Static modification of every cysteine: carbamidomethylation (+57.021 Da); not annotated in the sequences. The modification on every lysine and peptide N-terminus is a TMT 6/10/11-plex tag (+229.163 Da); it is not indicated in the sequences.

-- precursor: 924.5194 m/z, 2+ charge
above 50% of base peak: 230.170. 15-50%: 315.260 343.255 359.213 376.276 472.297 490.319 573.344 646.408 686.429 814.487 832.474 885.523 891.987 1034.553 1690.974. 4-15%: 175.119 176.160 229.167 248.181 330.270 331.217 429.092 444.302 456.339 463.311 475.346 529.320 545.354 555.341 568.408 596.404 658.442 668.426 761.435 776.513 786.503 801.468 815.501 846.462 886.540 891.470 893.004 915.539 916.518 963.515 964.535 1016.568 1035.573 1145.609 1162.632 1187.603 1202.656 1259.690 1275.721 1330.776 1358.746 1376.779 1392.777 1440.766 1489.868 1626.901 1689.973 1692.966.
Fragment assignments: {"376.276": "y1", "490.319": "y2", "646.408": "y4", "761.435": "y5", "832.474": "y6", "963.515": "y7", "1034.553": "y8", "359.213": "b1", "472.297": "b2", "573.344": "b3", "686.429": "b4", "814.487": "b5", "885.523": "b6", "1016.568": "b7", "331.217": "a1", "444.302": "a2", "545.354": "a3", "230.170": "cleaved tag"}
Top candidate: ELTLQAMADGVNK - 99%
Monoisotopic mass: 1847.0228 Da | Mass error: +0.8 ppm | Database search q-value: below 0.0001 | Species: Rattus norvegicus

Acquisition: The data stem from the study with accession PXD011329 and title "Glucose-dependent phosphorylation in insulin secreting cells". Sample source (organism): Rattus norvegicus. Proteolysis was carried out with trypsin. Instrument | LTQ Orbitrap Elite.